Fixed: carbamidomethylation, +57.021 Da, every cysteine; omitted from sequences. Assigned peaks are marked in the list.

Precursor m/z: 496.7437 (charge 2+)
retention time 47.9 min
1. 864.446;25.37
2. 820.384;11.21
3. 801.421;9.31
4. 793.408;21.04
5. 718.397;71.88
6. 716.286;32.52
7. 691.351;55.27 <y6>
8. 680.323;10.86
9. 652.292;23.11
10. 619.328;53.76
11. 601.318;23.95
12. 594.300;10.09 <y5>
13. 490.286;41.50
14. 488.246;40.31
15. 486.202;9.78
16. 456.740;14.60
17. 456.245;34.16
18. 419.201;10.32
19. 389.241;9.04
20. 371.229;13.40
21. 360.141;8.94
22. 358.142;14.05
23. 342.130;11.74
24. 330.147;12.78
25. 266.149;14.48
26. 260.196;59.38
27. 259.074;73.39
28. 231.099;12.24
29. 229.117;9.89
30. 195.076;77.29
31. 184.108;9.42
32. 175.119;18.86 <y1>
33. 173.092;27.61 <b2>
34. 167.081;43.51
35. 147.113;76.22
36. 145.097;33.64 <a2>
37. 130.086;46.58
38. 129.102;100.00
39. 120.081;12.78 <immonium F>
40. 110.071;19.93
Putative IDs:
  TAEPNSFAR (confidence 0.90)
Modifications: none | Calculated monoisotopic mass: 991.4723 Da | Mass error: +0.5 ppm | Bond coverage: 4 of 8 | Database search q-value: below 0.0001 | From protein: F-box only protein 38 (Fbxo38, Q8BMI0) | Residues: 1119-1127 | Taxon: Mus musculus | Order not fixed by the main ion series: T1-A2, N5-A8
Probably co-isolated: QM[Oxidation]VETELK (2+), giving 147.113 (y1), 260.196 (y2), 389.241 (y3), 490.286 (y4), 619.328 (y5), 718.397 (y6)

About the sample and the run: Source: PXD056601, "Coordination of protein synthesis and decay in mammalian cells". Derived from Mus musculus. Proteolysis: trypsin. Peptides were fragmented with HCD and the spectra were recorded on Orbitrap Exploris 480.